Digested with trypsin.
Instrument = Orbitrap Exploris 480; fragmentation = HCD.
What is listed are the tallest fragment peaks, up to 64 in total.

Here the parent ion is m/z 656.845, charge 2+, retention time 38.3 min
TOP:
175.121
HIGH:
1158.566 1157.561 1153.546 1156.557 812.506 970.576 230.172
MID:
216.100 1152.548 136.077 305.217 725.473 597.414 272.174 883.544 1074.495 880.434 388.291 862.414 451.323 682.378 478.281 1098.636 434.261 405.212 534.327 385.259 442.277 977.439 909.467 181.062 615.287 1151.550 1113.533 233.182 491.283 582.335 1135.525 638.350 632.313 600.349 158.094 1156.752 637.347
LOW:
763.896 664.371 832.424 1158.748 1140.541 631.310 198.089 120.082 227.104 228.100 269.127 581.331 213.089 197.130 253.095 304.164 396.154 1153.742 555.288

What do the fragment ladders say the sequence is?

The precursor ion at m/z 656.845 carries charge 2+, so its neutral mass is 1311.675 Da.

y ions, from the C-terminus, starting at water plus a proton (19.018):
y1 175.121: +156.103 = R
y2 304.164: +129.043 = E
y3 405.212: +101.048 = T
y5 631.310: +226.098 = a gap, perhaps E + P
Last y -> MH+ (whole peptide): 681.37 = a gap that this step does not resolve

b ions in order from the N-terminus, measured from a proton (1.007):
b1 434.261: +433.254 = E with the terminal +304.21
b2 581.331: +147.070 = F
b3 682.378: +101.047 = T

Partial sequence: [TMTpro]-EFT[226.098]TER.

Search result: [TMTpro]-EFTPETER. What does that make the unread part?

226.098 = PE (calculated 226.095)
Whole peptide: calculated 1311.663 Da, measured 1311.675.

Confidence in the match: 0.99
Marked peaks: {"y1": 175.121, "tag ion": 305.217, "b3": 682.378, "b1": 434.261, "y3": 405.212, "y1-NH3": 158.094, "b3-H2O": 664.371, "y5": 631.310, "immonium F": 120.082, "b2": 581.331, "y2": 304.164}